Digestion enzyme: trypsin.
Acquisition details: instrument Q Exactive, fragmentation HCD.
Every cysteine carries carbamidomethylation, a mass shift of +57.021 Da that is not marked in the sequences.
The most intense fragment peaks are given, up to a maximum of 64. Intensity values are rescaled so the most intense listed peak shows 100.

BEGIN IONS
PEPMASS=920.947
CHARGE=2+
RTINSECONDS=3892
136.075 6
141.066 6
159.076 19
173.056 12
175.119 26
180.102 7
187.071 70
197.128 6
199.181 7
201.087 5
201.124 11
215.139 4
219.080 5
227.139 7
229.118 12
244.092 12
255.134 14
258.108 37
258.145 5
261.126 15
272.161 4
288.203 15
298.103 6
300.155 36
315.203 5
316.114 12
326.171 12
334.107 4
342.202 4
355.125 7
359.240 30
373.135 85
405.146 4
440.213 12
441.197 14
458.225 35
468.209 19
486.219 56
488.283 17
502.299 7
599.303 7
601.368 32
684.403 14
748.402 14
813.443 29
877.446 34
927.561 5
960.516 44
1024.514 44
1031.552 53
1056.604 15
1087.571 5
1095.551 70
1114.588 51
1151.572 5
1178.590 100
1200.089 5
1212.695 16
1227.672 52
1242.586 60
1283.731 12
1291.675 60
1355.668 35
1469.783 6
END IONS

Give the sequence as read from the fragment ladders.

The precursor is at m/z 920.947, its charge is 2+, and its neutral mass is 1839.879 Da.

Start at 19.018 (water plus a proton) and follow the y series from the C-terminus:
y1 175.119: +156.101 = R
y2 288.203: +113.084 = L/I
y3 359.240: +71.037 = A
y4 488.283: +129.043 = E
y5 601.368: +113.085 = L/I
y6 748.402: +147.034 = M(+15.99)
y7 877.446: +129.044 = E
y8 1024.514: +147.068 = F
y9 1095.551: +71.037 = A
y10 1242.586: +147.035 = M(+15.99)
y11 1355.668: +113.082 = L/I
Whole peptide (MH+) minus the last y ion: 485.22 = a gap (residues unknown)

b ions: N-terminus first, starting mass one proton (1.007):
b 187.071: +186.064 = a mass that would fit W, or A + D, or E + G
b 258.108: +71.037 = A
b 373.135: +115.027 = D
b 486.219: +113.084 = L/I
b 599.303: +113.084 = L/I

Sequence with mass gaps: [gap 186.064]ADLLM[Oxidation]AFEM[Oxidation]LEALR. L is written for L/I.

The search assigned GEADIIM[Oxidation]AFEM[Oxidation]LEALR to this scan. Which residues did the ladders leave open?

- GE: calculated 186.064, observed 186.064
Total: 1839.875 Da calculated, 1839.879 Da from the precursor.

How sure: confident
Annotated peaks: {"159.076": "a2", "175.119": "y1", "187.071": "b2", "201.087": "internal-EA", "201.124": "internal-DI-CO", "219.080": "internal-M[Oxidation]A", "229.118": "internal-DI", "258.108": "b3", "261.126": "internal-IM[Oxidation]", "288.203": "y2", "298.103": "internal-EAD-H2O", "300.155": "internal-ADI", "316.114": "internal-EAD", "342.202": "internal-DII", "355.125": "b4-H2O", "359.240": "y3", "373.135": "b4", "458.225": "a5", "468.209": "b5-H2O", "486.219": "b5", "488.283": "y4", "599.303": "b6", "601.368": "y5", "684.403": "y6-CH4SO", "748.402": "y6", "813.443": "y7-CH4SO", "877.446": "y7", "960.516": "y8-CH4SO", "1024.514": "y8", "1031.552": "y9-CH4SO", "1095.551": "y9", "1178.590": "y10-CH4SO", "1242.586": "y10", "1291.675": "y11-CH4SO", "1355.668": "y11"}